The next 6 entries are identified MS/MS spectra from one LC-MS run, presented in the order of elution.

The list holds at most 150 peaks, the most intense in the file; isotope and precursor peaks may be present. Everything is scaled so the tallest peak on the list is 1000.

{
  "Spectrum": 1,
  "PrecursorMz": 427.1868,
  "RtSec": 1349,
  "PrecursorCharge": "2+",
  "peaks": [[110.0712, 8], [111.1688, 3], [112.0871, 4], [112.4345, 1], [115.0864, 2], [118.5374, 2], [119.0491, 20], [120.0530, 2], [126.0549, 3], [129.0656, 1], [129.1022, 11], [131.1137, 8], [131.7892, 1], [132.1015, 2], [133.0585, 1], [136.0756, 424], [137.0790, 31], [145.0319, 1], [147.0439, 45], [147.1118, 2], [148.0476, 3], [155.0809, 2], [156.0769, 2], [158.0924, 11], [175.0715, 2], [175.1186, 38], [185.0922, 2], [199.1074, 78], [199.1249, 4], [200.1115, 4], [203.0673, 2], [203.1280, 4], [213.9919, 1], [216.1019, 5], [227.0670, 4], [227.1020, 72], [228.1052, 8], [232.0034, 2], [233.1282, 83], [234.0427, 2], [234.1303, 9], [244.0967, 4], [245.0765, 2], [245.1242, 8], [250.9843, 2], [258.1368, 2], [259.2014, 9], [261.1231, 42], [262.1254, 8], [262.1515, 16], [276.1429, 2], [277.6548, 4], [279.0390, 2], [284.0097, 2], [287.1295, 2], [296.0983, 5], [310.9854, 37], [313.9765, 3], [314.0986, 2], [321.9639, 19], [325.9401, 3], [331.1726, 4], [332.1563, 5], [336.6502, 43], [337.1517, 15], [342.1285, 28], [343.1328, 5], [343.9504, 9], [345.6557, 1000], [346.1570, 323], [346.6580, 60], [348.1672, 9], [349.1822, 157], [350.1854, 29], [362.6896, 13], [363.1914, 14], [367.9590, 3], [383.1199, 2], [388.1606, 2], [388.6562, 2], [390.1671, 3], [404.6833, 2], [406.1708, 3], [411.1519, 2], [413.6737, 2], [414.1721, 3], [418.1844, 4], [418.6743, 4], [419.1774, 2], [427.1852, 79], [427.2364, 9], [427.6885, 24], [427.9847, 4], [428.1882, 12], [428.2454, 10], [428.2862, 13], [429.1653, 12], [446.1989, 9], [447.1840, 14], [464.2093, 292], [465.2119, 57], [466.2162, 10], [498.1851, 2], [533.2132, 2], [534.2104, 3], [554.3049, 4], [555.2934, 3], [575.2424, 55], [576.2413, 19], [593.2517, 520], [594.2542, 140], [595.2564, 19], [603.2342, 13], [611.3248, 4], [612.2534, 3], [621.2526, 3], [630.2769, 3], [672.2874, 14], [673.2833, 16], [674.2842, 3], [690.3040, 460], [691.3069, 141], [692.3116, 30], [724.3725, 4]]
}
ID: YPEDSSR
Conf.: 99%
Modified residues: none
Species: Homo sapiens
Measured neutral mass: 852.359 Da
Residues the ladder does not order: none
Assignments: immonium R-NH3 at 112.0871, immonium Y at 136.0756, immonium Y iso1 at 137.0790, y1-NH3 at 158.0924, internal SS at 175.0715, y1 at 175.1186, internal PE-CO at 199.1074, internal PE-CO iso1 at 200.1115, internal DS at 203.0673, internal ED-H2O at 227.0670, internal PE at 227.1020, internal PE iso1 at 228.1052, a2 at 233.1282, a2 iso1 at 234.1303, internal ED at 245.0765, y2-NH3 at 245.1242, b2 at 261.1231, b2 iso1 at 262.1254, y2 at 262.1515, y3-H2O at 331.1726, y3-NH3 at 332.1563, y6-H2O²⁺ at 336.6502, y6-H2O²⁺ iso1 at 337.1517, internal PED at 342.1285, internal PED iso1 at 343.1328, y6²⁺ at 345.6557, y6²⁺ iso1 at 346.1570, y6²⁺ iso2 at 346.6580, y3 at 349.1822, y3 iso1 at 350.1854, b3 at 390.1671, parent-H2O²⁺ at 418.1844, parent-NH3²⁺ at 418.6743, parent-NH3²⁺ iso1 at 419.1774, parent²⁺ at 427.1852, parent²⁺ iso1 at 427.6885, parent²⁺ iso2 at 428.1882, y4-H2O at 446.1989, y4-NH3 at 447.1840, y4 at 464.2093, y4 iso1 at 465.2119, y4 iso2 at 466.2162, y5-H2O at 575.2424, y5-H2O iso1 at 576.2413, y5 at 593.2517, y5 iso1 at 594.2542, y5 iso2 at 595.2564, y6-H2O at 672.2874, y6-NH3 at 673.2833, y6-NH3 iso1 at 674.2842, y6 at 690.3040, y6 iso1 at 691.3069, y6 iso2 at 692.3116

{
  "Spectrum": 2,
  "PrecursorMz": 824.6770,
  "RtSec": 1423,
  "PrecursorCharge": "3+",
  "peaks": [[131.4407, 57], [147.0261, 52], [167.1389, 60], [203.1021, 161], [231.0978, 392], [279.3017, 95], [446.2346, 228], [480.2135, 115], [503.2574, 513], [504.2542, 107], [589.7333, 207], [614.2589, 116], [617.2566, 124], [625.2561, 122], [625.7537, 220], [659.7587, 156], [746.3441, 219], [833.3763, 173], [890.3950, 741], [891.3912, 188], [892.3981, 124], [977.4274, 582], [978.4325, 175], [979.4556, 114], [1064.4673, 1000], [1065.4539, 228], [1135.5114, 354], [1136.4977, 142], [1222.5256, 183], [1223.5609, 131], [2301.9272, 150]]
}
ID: TENEEKMSDNASASSGSDQGPSSR picked at isotope +1
Conf.: 90%
Modified residues: none
Species: Homo sapiens
Measured neutral mass: 2471.009 Da (M+1 peak)
Residues the ladder does not order: T1-E2, N3-N10, D18-Q19, P21-R24
Assignments: a2 at 203.1021, b2 at 231.0978, y4 at 446.2346, y10-H2O²⁺ at 480.2135, y5 at 503.2574, b10²⁺ at 589.7333, b11²⁺ at 625.2561, b11²⁺ iso1 at 625.7537, b12-H2O²⁺ at 659.7587, y7 at 746.3441, y8 at 833.3763, y9 at 890.3950, y9 iso1 at 891.3912, y9 iso2 at 892.3981, y10 at 977.4274, y10 iso1 at 978.4325, y11 at 1064.4673, y12 at 1135.5114, y13 at 1222.5256

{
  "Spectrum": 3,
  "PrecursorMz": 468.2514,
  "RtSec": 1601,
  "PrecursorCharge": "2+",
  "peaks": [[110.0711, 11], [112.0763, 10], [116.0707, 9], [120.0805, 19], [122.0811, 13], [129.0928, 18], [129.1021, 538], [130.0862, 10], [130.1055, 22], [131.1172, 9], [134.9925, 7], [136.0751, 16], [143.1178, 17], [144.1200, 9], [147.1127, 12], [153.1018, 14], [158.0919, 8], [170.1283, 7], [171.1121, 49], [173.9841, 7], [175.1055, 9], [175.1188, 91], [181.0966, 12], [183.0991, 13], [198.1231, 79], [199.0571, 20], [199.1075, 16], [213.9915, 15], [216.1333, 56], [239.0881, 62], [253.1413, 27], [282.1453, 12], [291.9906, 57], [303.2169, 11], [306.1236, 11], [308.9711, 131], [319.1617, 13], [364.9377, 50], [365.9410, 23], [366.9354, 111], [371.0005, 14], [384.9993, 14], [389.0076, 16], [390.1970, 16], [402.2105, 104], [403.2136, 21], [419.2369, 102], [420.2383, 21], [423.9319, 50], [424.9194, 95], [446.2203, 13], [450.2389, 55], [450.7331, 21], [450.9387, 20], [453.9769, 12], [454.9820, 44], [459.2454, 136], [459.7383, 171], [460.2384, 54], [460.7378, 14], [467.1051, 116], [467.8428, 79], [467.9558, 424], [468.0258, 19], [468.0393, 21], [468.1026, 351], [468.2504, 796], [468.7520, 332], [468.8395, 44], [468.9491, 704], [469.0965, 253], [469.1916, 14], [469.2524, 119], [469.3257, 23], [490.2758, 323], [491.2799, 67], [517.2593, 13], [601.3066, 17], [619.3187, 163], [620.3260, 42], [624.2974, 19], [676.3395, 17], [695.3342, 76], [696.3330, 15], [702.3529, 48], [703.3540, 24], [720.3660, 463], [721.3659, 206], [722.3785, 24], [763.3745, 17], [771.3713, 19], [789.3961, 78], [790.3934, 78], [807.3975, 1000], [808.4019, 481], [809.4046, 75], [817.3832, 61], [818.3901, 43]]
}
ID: KSTEAPFR
Conf.: 99%
Modified residues: none
Species: Homo sapiens
Measured neutral mass: 934.488 Da
Residues the ladder does not order: P6-F7
Assignments: immonium F at 120.0805, y1-NH3 at 158.0919, y1 at 175.1188, b2-H2O at 198.1231, b2-NH3 at 199.1075, b2 at 216.1333, y3-NH3 at 402.2105, y3-NH3 iso1 at 403.2136, y3 at 419.2369, y3 iso1 at 420.2383, b4 at 446.2203, parent-H2O²⁺ at 459.2454, parent-NH3²⁺ at 459.7383, parent-NH3²⁺ iso1 at 460.2384, parent-NH3²⁺ iso2 at 460.7378, parent²⁺ at 468.2504, parent²⁺ iso1 at 468.7520, y4 at 490.2758, y4 iso1 at 491.2799, b5 at 517.2593, y5-H2O at 601.3066, y5 at 619.3187, y5 iso1 at 620.3260, y6-H2O at 702.3529, y6-H2O iso1 at 703.3540, y6 at 720.3660, y6 iso1 at 721.3659, y7 at 807.3975, y7 iso1 at 808.4019, y7 iso2 at 809.4046

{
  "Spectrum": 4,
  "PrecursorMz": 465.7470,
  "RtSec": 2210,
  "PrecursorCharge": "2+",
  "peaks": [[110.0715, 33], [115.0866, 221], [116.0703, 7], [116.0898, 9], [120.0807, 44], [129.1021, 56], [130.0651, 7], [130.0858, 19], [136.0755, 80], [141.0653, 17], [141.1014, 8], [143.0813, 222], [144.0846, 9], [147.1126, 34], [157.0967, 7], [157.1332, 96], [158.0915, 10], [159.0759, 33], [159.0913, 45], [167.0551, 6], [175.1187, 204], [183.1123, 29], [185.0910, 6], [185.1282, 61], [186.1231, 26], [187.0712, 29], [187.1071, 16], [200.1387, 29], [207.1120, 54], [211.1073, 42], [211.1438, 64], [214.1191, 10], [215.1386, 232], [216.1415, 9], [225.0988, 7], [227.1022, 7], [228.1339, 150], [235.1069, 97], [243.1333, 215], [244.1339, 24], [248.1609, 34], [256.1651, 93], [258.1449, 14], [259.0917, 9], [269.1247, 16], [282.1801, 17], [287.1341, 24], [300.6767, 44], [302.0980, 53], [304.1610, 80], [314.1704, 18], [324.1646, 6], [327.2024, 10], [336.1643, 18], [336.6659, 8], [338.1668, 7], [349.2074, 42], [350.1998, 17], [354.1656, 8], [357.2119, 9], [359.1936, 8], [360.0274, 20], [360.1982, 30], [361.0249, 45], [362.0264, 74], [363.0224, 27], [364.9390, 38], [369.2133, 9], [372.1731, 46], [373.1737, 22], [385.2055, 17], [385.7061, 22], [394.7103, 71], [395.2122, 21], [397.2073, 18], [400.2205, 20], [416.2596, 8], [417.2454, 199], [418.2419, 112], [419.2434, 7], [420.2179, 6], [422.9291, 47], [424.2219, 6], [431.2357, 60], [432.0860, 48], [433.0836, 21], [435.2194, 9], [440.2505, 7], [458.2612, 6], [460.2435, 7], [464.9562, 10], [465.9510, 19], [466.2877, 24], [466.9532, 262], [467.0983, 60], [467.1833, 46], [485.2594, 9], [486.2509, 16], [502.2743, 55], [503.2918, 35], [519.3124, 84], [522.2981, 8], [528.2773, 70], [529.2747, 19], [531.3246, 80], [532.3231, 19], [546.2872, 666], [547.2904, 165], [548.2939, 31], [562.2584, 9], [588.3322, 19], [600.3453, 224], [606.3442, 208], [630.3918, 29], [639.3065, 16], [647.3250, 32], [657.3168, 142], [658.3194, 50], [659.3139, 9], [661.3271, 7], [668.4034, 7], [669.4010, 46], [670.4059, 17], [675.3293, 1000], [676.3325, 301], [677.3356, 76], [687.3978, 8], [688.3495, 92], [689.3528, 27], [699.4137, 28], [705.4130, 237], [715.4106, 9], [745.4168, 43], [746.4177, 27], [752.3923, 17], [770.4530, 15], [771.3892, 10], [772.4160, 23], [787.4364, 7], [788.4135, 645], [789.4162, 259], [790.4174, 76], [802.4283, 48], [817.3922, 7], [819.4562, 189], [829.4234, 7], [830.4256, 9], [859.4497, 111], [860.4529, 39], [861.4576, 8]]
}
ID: AALEELQ(+0.98)R
Conf.: 99%
Modified residues: deamidation on Q7
Species: Homo sapiens
Measured neutral mass: 929.479 Da
Residues the ladder does not order: none
Assignments: a2 at 115.0866, a2 iso1 at 116.0898, b2 at 143.0813, b2 iso1 at 144.0846, internal AL-CO at 157.1332, y1-NH3 at 158.0915, y1 at 175.1187, internal AL at 185.1282, internal LE-CO at 215.1386, internal LE-CO iso1 at 216.1415, internal LE at 243.1333, internal LE iso1 at 244.1339, b3 at 256.1651, internal EE at 259.0917, y2-NH3 at 287.1341, y2 at 304.1610, internal ALE at 314.1704, y5²⁺ at 338.1668, internal LEE-H2O at 354.1656, a4 at 357.2119, internal LEE at 372.1731, internal LEE iso1 at 373.1737, b4 at 385.2055, y6-H2O²⁺ at 385.7061, y6²⁺ at 394.7103, y6²⁺ iso1 at 395.2122, y3-NH3 at 400.2205, y3 at 417.2454, internal LEEL at 485.2594, y4-H2O at 528.2773, y4 at 546.2872, y4 iso1 at 547.2904, y4 iso2 at 548.2939, y5-H2O at 657.3168, y5-H2O iso1 at 658.3194, y5 at 675.3293, y5 iso1 at 676.3325, y5 iso2 at 677.3356, y6-NH3 at 771.3892, y6 at 788.4135, y6 iso1 at 789.4162, y6 iso2 at 790.4174, y7 at 859.4497, y7 iso1 at 860.4529, y7 iso2 at 861.4576

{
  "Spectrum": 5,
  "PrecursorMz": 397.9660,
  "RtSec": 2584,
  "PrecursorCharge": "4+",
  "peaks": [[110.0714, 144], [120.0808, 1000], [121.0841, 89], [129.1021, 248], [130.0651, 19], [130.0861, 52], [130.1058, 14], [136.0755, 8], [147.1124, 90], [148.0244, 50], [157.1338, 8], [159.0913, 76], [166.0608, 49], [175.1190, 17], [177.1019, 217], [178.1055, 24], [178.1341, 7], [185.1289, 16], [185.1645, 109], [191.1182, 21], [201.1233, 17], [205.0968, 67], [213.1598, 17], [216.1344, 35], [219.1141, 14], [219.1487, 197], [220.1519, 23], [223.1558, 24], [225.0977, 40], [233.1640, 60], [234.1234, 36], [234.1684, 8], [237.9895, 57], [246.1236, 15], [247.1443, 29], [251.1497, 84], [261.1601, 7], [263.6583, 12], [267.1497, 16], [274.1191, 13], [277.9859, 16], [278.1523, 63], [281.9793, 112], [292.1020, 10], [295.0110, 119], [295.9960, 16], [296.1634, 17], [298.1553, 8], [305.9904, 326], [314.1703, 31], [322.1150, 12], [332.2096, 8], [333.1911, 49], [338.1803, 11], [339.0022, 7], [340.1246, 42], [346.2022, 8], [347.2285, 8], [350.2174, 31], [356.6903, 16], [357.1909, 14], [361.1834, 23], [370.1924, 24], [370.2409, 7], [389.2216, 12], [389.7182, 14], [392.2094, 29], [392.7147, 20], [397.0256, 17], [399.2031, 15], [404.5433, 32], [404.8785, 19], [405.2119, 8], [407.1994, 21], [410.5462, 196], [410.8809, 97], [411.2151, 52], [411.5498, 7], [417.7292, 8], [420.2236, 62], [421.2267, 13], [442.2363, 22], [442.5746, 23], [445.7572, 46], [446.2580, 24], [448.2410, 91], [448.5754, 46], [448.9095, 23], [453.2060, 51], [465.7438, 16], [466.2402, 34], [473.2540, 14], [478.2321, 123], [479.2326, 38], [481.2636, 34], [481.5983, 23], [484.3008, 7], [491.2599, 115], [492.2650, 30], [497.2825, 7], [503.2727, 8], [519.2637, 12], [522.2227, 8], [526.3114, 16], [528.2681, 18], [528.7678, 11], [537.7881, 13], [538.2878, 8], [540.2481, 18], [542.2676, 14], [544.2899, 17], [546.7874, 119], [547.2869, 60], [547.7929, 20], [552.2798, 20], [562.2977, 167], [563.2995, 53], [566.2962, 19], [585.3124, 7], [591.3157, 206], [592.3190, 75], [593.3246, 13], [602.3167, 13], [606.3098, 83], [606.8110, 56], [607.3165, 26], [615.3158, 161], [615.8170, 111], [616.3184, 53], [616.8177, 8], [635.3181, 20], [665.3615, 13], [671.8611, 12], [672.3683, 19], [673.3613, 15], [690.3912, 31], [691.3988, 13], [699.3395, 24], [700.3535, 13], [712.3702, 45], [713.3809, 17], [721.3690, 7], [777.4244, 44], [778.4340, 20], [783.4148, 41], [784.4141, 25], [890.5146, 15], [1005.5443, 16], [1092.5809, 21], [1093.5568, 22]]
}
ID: FVIHSDLSKAASWK
Conf.: 99%
Modified residues: none
Species: Homo sapiens
Measured neutral mass: 1587.835 Da
Residues the ladder does not order: none
Assignments: immonium H at 110.0714, immonium F at 120.0808, immonium F iso1 at 121.0841, y1-H2O at 129.1021, y1-NH3 at 130.0861, y1-H2O iso1 at 130.1058, y1 at 147.1124, immonium W at 159.0913, internal VI-CO at 185.1645, internal LS at 201.1233, internal VI at 213.1598, internal SK at 216.1344, a2 at 219.1487, a2 iso1 at 220.1519, internal IH-CO at 223.1558, internal HS at 225.0977, internal SW-CO at 246.1236, b2 at 247.1443, internal IH at 251.1497, internal SW at 274.1191, internal HSD-H2O at 322.1150, y2 at 333.1911, internal IHS at 338.1803, internal HSD at 340.1246, internal VIH at 350.2174, y11³⁺ at 410.5462, y11³⁺ iso1 at 410.8809, y11³⁺ iso2 at 411.2151, y11³⁺ iso3 at 411.5498, y3 at 420.2236, y3 iso1 at 421.2267, y8²⁺ at 445.7572, y8²⁺ iso1 at 446.2580, y12³⁺ at 448.2410, y12³⁺ iso1 at 448.5754, y12³⁺ iso2 at 448.9095, internal IHSD at 453.2060, y4-H2O at 473.2540, y13³⁺ at 481.2636, y13³⁺ iso1 at 481.5983, y4 at 491.2599, y4 iso1 at 492.2650, b4 at 497.2825, y9²⁺ at 503.2727, y5-H2O at 544.2899, y10²⁺ at 546.7874, y10²⁺ iso1 at 547.2869, y10²⁺ iso2 at 547.7929, y5 at 562.2977, y5 iso1 at 563.2995, b11²⁺ at 585.3124, y11-H2O²⁺ at 606.3098, y11-H2O²⁺ iso1 at 606.8110, y11-H2O²⁺ iso2 at 607.3165, y11²⁺ at 615.3158, y11²⁺ iso1 at 615.8170, y11²⁺ iso2 at 616.3184, y11²⁺ iso3 at 616.8177, y12²⁺ at 671.8611, y12²⁺ iso1 at 672.3683, y6-NH3 at 673.3613, y6 at 690.3912, y6 iso1 at 691.3988, b6 at 699.3395, y7 at 777.4244, y7 iso1 at 778.4340, y8 at 890.5146

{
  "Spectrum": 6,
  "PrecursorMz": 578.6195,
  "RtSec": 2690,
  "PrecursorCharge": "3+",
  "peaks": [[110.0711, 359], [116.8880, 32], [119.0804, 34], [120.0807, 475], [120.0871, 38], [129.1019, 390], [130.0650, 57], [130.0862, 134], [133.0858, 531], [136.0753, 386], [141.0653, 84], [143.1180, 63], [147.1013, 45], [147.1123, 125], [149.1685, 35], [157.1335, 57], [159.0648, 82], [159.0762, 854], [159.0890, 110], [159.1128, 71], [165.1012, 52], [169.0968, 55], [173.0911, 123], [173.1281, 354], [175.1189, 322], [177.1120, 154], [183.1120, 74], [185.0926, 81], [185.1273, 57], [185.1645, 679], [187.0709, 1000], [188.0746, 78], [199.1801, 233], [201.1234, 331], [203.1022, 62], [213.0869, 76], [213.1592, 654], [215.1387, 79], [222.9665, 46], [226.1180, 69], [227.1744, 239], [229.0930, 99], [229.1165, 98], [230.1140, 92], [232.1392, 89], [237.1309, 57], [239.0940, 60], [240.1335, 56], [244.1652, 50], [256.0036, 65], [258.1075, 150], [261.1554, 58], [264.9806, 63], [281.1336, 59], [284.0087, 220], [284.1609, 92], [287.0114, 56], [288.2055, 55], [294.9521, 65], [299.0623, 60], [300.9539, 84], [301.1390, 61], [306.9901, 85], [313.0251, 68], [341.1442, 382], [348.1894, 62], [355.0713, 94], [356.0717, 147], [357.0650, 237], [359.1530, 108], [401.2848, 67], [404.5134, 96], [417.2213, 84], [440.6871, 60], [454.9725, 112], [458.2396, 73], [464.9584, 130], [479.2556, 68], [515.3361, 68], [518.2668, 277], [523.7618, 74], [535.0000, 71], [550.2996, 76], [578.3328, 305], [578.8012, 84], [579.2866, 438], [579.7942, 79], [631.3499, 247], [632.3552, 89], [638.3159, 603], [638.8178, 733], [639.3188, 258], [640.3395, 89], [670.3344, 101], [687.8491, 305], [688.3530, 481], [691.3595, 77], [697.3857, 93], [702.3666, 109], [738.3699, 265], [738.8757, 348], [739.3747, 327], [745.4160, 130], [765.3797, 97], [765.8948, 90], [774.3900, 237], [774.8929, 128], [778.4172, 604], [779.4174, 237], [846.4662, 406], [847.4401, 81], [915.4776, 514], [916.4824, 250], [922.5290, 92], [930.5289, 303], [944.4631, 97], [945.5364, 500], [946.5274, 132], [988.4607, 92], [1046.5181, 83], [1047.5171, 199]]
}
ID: DAATVTQMHFLTGQGR picked at isotope +1
Conf.: 90%
Modified residues: none
Species: Homo sapiens
Measured neutral mass: 1732.837 Da (M+1 peak)
Residues the ladder does not order: D1-A2, T6-Q7, G13-Q14
Assignments: immonium H at 110.0711, immonium F at 120.0807, a2 at 159.0762, y1 at 175.1189, b2 at 187.0709, b2 iso1 at 188.0746, a3 at 230.1140, y2 at 232.1392, b3 at 258.1075, b4-H2O at 341.1442, b4 at 359.1530, y4 at 417.2213, y8²⁺ at 458.2396, y5 at 518.2668, y9²⁺ at 523.7618, y6 at 631.3499, y6 iso1 at 632.3552, y11²⁺ at 638.3159, y11²⁺ iso1 at 638.8178, y11²⁺ iso2 at 639.3188, y12²⁺ at 687.8491, y12²⁺ iso1 at 688.3530, y13²⁺ at 738.3699, y13²⁺ iso1 at 738.8757, y13²⁺ iso2 at 739.3747, y14-NH3²⁺ at 765.3797, y7 at 778.4172, y7 iso1 at 779.4174, y8 at 915.4776, y8 iso1 at 916.4824, y9 at 1046.5181, y9 iso1 at 1047.5171

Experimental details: Material from Homo sapiens was analysed. The protease here was trypsin. Fragmentation by HCD.